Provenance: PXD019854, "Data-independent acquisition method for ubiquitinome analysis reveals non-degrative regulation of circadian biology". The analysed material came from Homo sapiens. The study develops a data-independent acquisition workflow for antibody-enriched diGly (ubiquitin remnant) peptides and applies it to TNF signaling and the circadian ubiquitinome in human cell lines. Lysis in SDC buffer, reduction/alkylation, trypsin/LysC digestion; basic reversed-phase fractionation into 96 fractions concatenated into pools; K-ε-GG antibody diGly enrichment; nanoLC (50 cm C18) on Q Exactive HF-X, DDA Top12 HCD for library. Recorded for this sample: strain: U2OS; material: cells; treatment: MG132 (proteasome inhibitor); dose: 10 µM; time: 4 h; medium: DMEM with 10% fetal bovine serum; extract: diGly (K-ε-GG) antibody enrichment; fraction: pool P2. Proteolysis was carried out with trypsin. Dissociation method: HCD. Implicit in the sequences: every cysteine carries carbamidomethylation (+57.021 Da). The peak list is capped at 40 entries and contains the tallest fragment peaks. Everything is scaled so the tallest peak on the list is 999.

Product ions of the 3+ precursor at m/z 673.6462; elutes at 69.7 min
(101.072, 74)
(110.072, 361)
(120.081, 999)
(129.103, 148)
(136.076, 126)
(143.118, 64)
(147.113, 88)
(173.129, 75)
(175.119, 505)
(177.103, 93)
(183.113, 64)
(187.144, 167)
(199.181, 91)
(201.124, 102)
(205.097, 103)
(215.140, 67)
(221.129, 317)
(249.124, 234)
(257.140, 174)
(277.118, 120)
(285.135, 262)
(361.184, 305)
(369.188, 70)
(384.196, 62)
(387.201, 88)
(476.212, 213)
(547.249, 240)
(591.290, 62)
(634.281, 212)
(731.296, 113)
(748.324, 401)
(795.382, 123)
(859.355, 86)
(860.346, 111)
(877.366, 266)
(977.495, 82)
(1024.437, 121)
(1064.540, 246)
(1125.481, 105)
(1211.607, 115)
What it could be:
1) GSK[+114.0429]GFGFVTFENSADADR, 99%
Modified residues: a diglycine remnant of ubiquitin on K3
Elemental formula: C87H127N25O31
Backbone bonds with an ion: 12 of 17
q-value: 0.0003
Neutral mass: 2017.917 Da
Order not fixed by the main ion series: G1-K3, G4-F5, G6-F7, A16-D17
Fragment assignments:
- 120.081: Imm-F
- 175.119: y_1
- 748.324: y_7
- 221.129: internal-TF-CO
- 361.184: y_3
- 877.366: y_8
- 547.249: y_5
- 249.124: internal-TF
- 476.212: y_4
- 634.281: y_6
- 795.382: b_7
- 1024.437: y_9
- 277.118: internal-FE
- 731.296: y_7-NH3
- 860.346: y_8-NH3
- 1125.481: y_10
- 205.097: internal-GF
- 201.124: internal-VT
- 177.103: internal-GF-CO
- 387.201: b_3
- 859.355: y_8-H2O
- 977.495: b_9-H2O
- 173.129: internal-VT-CO
- 369.188: b_3-H2O
- 183.113: internal-VT-H2O
- 591.290: b_5